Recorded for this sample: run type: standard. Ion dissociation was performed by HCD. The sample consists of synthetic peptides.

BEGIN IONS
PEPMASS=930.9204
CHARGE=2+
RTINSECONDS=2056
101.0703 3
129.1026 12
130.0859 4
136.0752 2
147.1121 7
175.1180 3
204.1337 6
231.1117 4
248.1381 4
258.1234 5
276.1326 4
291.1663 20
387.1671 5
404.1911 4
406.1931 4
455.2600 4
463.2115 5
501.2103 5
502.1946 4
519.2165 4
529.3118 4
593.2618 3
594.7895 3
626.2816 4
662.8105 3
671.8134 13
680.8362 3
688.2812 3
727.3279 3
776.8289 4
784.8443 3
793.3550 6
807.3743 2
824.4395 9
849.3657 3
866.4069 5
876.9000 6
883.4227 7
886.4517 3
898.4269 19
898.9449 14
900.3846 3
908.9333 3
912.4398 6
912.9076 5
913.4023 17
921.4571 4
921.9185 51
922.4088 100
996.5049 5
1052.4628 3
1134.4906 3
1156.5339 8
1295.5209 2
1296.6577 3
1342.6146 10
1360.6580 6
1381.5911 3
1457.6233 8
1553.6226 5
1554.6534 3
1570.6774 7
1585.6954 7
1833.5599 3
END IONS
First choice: QFQDWC[+57.0215]LRTYGDSGK
Probability: 99%
Modified residues: carbamidomethylation on C6
Chemical formula: C81H117N23O26S
Monoisotopic mass: 1859.8261 Da
Error: +0.1 ppm
Intensity explained: 71%
Cleavages seen: 13 of 14
Stretches of unproven order: Q1-F2
Ion assignments: {"y1 +K": 147.1121, "y2 +G": 204.1337, "y3 +S": 291.1663, "y4 +D": 406.1931, "y5 +G": 463.2115, "y6 +Y": 626.2816, "y7 +T": 727.3279, "y8 +R": 883.4227, "y9 +L": 996.5049, "y10 +C[+57.0215]": 1156.5339, "y11 +W": 1342.6146, "y11^2": 671.8134, "y12 +D": 1457.6233, "y13 +Q": 1585.6954, "y13^2": 793.3550, "b2 +QF": 276.1326, "b3 +Q": 404.1911, "b4 +D": 519.2165, "b12": 1570.6774, "y1-H2O": 129.1026, "y1-NH3": 130.0859, "y8-NH3": 866.4069, "y11-H2O^2": 662.8105, "y13-NH3^2": 784.8443, "b2-H2O": 258.1234, "b3-NH3": 387.1671, "b4-H2O": 501.2103, "b4-NH3": 502.1946, "b10-NH3": 1381.5911, "b12-NH3": 1553.6226, "b12-H2O^2": 776.8289, "a1": 101.0703, "a2": 248.1381, "precursor-H2O^2": 921.9185, "precursor-NH3^2": 922.4088, "imm(Y)": 136.0752}